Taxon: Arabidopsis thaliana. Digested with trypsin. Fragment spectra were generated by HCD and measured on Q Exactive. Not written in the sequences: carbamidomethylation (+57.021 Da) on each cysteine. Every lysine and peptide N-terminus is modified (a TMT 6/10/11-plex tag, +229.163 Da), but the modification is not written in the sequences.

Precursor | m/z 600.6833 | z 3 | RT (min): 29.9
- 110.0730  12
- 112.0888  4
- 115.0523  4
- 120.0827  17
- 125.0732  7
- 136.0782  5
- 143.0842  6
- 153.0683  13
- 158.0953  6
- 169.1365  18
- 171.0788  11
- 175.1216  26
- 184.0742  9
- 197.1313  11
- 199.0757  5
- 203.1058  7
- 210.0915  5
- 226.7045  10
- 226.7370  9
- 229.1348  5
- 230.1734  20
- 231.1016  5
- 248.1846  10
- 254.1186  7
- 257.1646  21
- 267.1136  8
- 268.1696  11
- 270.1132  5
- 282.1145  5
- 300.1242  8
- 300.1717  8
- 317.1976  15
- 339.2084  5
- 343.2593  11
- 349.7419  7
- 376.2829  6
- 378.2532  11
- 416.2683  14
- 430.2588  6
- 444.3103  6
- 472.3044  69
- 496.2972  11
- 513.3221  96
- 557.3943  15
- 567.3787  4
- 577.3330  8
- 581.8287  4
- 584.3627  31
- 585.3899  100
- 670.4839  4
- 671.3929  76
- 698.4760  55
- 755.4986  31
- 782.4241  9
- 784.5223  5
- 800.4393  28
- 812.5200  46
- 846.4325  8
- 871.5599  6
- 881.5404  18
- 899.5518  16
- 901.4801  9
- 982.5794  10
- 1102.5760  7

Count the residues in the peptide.
The peptide has 16 residues.

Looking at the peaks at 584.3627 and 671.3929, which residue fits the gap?
Peak-to-peak difference 87.0302; matches serine (S), residue mass 87.0320.

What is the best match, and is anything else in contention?
1. LEILGGSTESAPVAAR (99%)

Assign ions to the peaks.
112.0888 = Imm-R-NH3 | 115.0523 = int(GG) | 143.0842 = int(AA) | 158.0953 = y1-NH3 | 169.1365 = int(PV-CO) | 175.1216 = y1 | 197.1313 = int(PV) | 203.1058 = int(TE-CO) | 229.1348 = y2-NH3 | 230.1734 = cleaved tag | 231.1016 = int(TE) | 257.1646 = y5++ | 268.1696 = int(APV) | 300.1717 = y3-NH3 | 317.1976 = y3 | 339.2084 = int(APVA) | 343.2593 = b1 | 416.2683 = y4 | 444.3103 = a2 | 472.3044 = b2 | 496.2972 = y5-NH3 | 513.3221 = y5 | 557.3943 = a3 | 567.3787 = b3-H2O | 584.3627 = y6 | 585.3899 = b3 | 670.4839 = a4 | 671.3929 = y7 | 698.4760 = b4 | 755.4986 = b5 | 782.4241 = y8-H2O | 784.5223 = a6 | 800.4393 = y8 | 812.5200 = b6 | 871.5599 = a7 | 881.5404 = b7-H2O | 899.5518 = b7 | 901.4801 = y9

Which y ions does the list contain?
y1, y3, y4, y5, y6, y7, y8 and y9.

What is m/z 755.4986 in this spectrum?
The signal at m/z 755.4986 corresponds to b5, namely the first 5 residues (LEILG), charge 1+.

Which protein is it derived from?
RRM domain-containing protein (C24_LOCUS5525, A0A5S9WPV4), residues 232 to 247 (other genes whose proteins hold it: 2).